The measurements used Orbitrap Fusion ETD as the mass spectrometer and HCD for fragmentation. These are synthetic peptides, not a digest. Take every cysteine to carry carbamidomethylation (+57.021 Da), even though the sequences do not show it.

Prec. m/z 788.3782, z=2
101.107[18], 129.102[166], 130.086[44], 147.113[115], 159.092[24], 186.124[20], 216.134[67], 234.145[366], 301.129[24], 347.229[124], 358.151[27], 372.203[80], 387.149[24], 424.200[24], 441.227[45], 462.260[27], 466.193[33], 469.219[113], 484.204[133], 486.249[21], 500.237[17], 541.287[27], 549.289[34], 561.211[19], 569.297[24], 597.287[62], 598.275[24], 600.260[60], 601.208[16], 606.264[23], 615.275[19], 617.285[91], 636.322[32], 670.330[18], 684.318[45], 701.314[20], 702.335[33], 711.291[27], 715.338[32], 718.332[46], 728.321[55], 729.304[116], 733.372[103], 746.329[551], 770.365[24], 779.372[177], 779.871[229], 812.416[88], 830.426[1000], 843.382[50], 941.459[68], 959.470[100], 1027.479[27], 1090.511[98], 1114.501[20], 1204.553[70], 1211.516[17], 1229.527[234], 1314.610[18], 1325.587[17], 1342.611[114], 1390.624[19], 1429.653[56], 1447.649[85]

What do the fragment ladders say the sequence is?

The precursor at m/z 788.3782, charge 2+, has a neutral mass of 1574.742 Da.

y series, reading in from the C-terminus, initial value water plus a proton (19.018):
y1 147.113: +128.095 = K
y2 234.145: +87.032 = S
y3 347.229: +113.084 = L/I
y4 462.260: +115.031 = D
y5 549.289: +87.029 = S
y6 636.322: +87.033 = S
y7 733.372: +97.050 = P
y8 830.426: +97.054 = P
y9 959.470: +129.044 = E
y10 1090.511: +131.041 = M
y11 1204.553: +114.042 = N
y12 1390.624: +186.071 = W
y13 1447.649: +57.025 = G
Remaining mass between the last y ion and MH+: 128.10 = K

Here is the b series, read from the N-terminus and starting from a proton (1.007):
b2 186.124: +185.117 = possibly G + K
b3 372.203: +186.079 = W
b4 486.249: +114.046 = N
b5 617.285: +131.036 = M
b6 746.329: +129.044 = E
b7 843.382: +97.053 = P
b ion 1114.501: +271.119 = possibly D + R
b ion 1229.527: +115.026 = D
b ion 1342.611: +113.084 = L/I
b ion 1429.653: +87.042 = S
How far from the last b ion to MH+ minus water? 128.09 = K

The matching sequence is KGWNMEPPSSDISK, which has a calculated mass of 1574.740 Da. Telling L from I takes more than these masses.

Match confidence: 99%
Fragment matches: 830.426 -> y8 | 746.329 -> b6 | 234.145 -> y2 | 1229.527 -> b11 | 779.871 -> precursor-NH3²⁺ | 779.372 -> precursor-H2O²⁺ | 129.102 -> y1-H2O | 484.204 -> internal PPSSD | 347.229 -> y3 | 729.304 -> b6-NH3 | 147.113 -> y1 | 1342.611 -> b12 | 469.219 -> b4-NH3 | 733.372 -> y7 | 959.470 -> y9 | 1090.511 -> y10 | 617.285 -> b5 | 812.416 -> y8-H2O | 1447.649 -> y13 | 372.203 -> b3 | 1204.553 -> y11 | 941.459 -> y9-H2O | 216.134 -> y2-H2O | 597.287 -> internal PPSSDI | 600.260 -> b5-NH3 | 1429.653 -> b13 | 728.321 -> b6-H2O | 843.382 -> b7 | 718.332 -> a6 | 130.086 -> y1-NH3 | 549.289 -> y5 | 636.322 -> y6 | 358.151 -> internal GWN | 462.260 -> y4 | 301.129 -> internal WN | 387.149 -> internal PSSD | 159.092 -> imm. W | 606.264 -> b11-H2O²⁺ | 486.249 -> b4 | 1114.501 -> b10 | 186.124 -> b2 | 1390.624 -> y12 | 561.211 -> internal WNME | 1314.610 -> a12 | 101.107 -> a1 | 1325.587 -> b12-NH3 | 500.237 -> internal PSSDI | 1211.516 -> b11-H2O